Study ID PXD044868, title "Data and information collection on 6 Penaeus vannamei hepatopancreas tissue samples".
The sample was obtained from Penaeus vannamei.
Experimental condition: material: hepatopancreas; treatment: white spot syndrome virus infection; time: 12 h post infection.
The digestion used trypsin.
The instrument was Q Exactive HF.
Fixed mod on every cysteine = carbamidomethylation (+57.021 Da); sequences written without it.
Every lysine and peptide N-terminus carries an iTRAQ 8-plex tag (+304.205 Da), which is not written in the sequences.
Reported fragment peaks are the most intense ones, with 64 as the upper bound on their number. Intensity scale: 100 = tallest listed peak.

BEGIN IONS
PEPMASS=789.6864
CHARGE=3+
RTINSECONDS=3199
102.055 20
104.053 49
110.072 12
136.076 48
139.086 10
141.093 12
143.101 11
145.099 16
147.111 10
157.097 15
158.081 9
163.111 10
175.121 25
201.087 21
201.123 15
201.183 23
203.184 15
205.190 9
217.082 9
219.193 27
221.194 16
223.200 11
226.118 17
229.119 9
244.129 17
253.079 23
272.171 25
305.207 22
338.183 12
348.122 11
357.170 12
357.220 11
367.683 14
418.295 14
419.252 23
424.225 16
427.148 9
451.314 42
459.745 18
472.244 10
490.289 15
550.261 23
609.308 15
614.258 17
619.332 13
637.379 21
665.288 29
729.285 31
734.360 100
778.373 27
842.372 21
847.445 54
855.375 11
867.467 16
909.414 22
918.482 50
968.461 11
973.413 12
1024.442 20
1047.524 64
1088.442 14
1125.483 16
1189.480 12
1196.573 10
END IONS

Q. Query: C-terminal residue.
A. Arginine, written R.

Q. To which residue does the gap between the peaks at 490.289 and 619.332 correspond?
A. A gap of 129.043 fits glutamate (E), residue mass 129.043.

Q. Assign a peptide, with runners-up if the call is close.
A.
* NAEDLAEMTDMLDEM[Oxidation]YR, secure

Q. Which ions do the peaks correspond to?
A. 175.121: y1; 338.183: y2; 614.258: y4; 729.285: y5; 842.372: y6; 973.413: y7; 1088.442: y8; 1189.480: y9; 419.252: b1; 490.289: b2; 619.332: b3; 734.360: b4; 847.445: b5; 918.482: b6; 1047.524: b7; 550.261: y4-CH4SO; 665.288: y5-CH4SO; 778.373: y6-CH4SO; 909.414: y7-CH4SO; 1024.442: y8-CH4SO; 1125.483: y9-CH4SO; 201.087: int AE; 201.123: int DL-CO; 217.082: int TD; 229.119: int DL; 348.122: int MTD; 102.055: E immonium; 104.053: M immonium; 136.076: Y immonium